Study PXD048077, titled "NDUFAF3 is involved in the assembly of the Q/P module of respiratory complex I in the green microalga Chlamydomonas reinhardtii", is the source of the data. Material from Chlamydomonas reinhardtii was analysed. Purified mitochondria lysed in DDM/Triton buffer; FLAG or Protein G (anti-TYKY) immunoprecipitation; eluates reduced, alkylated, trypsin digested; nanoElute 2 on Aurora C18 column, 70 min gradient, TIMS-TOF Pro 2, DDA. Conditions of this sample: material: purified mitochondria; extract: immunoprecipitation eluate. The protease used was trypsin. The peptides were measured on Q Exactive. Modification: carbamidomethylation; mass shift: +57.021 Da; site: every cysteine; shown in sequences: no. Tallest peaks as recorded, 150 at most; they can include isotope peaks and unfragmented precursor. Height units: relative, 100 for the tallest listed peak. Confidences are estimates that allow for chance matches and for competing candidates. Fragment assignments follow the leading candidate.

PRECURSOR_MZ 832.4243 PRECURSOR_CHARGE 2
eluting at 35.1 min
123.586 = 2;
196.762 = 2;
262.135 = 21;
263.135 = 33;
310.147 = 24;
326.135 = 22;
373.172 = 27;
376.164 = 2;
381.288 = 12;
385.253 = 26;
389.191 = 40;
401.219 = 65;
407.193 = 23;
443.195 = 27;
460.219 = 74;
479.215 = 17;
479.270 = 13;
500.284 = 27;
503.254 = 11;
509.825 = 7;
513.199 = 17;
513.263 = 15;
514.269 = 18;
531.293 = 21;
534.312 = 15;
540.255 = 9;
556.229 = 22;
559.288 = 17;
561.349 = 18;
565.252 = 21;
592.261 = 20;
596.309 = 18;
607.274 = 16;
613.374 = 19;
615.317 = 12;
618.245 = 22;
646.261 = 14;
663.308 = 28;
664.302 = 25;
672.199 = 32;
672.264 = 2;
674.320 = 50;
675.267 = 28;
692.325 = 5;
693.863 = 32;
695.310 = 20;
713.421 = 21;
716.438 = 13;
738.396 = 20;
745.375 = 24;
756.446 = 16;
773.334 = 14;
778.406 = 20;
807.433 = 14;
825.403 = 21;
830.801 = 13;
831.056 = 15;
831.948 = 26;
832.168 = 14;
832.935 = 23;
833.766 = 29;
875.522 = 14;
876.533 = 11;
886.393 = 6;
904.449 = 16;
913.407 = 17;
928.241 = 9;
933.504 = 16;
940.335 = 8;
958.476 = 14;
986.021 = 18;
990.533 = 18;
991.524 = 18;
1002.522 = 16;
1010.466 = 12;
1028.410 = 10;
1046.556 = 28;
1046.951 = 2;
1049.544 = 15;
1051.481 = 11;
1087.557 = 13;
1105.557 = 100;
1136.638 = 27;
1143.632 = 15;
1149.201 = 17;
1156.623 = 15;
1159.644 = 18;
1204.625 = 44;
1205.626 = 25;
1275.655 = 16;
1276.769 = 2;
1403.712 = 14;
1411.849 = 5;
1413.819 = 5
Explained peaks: b3 389.191 | y3 401.219 | b4-17 443.195 | b4 460.219 | y4 500.284 | b5 559.288 | y5 613.374 | b6 674.320 | y12-17^2+ 693.863 | y8 990.533 | b9 1051.481 | y9-18 1087.557 | y9 1105.557 | y10 1204.625 | y10 13C 1205.626 | y11 1275.655 | y12 1403.712
Proposed peptide: LM(ox)QAVDDYVLVPER (near certain)
PTMs: oxidation on M2
Chemical formula: C73H118N18O24S
Calculated mass: 1662.8287 Da
Error: +3.2 ppm
Intensity explained: 32%
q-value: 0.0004
Protein match: Elongation factor Tu (CHLRE_06g259150v5, A0A2K3DML6)
Position in protein: 243-256
Measured neutral mass: 1662.834 Da
Stretches of unproven order: L1-M2, D7-V9, P12-R14